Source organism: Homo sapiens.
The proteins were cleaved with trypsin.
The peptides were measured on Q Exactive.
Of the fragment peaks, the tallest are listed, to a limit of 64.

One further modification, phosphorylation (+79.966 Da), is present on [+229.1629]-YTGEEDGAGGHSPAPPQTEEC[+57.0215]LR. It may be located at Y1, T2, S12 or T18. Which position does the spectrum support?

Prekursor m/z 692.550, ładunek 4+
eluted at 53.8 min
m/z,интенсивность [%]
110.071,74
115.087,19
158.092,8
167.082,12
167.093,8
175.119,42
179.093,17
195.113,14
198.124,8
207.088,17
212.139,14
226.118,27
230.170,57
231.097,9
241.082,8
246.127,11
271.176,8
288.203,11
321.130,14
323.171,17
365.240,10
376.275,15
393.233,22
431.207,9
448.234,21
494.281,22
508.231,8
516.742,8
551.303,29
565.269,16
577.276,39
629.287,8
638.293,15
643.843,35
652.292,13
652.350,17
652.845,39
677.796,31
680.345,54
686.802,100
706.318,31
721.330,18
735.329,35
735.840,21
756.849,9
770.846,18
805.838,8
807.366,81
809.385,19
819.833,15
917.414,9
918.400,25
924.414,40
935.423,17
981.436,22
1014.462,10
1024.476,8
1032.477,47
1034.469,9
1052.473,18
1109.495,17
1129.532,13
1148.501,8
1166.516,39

Modification site S12, peptide [+229.1629]-YTGEEDGAGGHS[+79.9663]PAPPQTEEC[+57.0215]LR. y6 at 807.366, y7 at 935.423 and y8 at 1032.477 can be explained by S12 but not by T18. What is seen for b4 at 680.345, b6 at 924.414 and b10 at 1166.516 fits S12 and does not fit T2. Judged by b4 at 680.345, b6 at 924.414 and b10 at 1166.516, the fit is to S12 and not to Y1.

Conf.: confident
Ions assigned: imm(H) 110.07; y1-NH3 158.09; y1 175.12; internal PP 195.11; internal PQ-CO 198.12; internal PQ 226.12; whole tag 230.17; internal TE 231.10; y2-NH3 271.18; y2 288.20; internal PPQ 323.17; a1 365.24; b1 393.23; y3-NH3 431.21; y3 448.23; b2 494.28; y8-NH3++ 508.23; y8++ 516.74; b3 551.30; y9++ 565.27; y4 577.28; b11++ 652.29; a4 652.35; b4 680.35; b12-H3PO4++ 686.80; y5 706.32; b13-H3PO4++ 735.33; b14-H3PO4++ 770.85; y6 807.37; b5 809.39; b14++ 819.83; y7-H2O 917.41; y7-NH3 918.40; b6 924.41; y7 935.42; b7 981.44; y8-H2O 1014.46; a8 1024.48; y8 1032.48; b8-H2O 1034.47; b8 1052.47; b9 1109.50; y9 1129.53; b10-H2O 1148.50; b10 1166.52